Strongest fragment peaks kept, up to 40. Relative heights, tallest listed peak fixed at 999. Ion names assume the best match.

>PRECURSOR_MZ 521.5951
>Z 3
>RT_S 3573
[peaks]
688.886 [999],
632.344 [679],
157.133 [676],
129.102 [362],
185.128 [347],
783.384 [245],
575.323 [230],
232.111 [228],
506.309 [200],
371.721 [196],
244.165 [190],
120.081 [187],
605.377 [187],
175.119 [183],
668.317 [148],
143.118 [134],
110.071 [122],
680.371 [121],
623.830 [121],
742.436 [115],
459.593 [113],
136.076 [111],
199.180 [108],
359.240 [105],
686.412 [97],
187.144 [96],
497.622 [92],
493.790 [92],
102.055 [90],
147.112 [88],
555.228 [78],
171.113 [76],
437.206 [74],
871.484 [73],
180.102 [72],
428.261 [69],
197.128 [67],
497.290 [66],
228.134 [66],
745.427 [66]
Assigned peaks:
mz,ion
175.119,y1 +R
668.317,y6
102.055,immonium E
110.071,immonium H
120.081,immonium F
136.076,immonium Y
Interpretation: QIFTEYLNANGHR, probability 60%; or anything else, probability 40%

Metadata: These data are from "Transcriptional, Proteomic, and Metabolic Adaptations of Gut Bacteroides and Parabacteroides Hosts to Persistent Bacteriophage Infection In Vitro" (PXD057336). Proteins were digested with trypsin. Mass spectrometer Orbitrap Exploris 480, fragmentation HCD.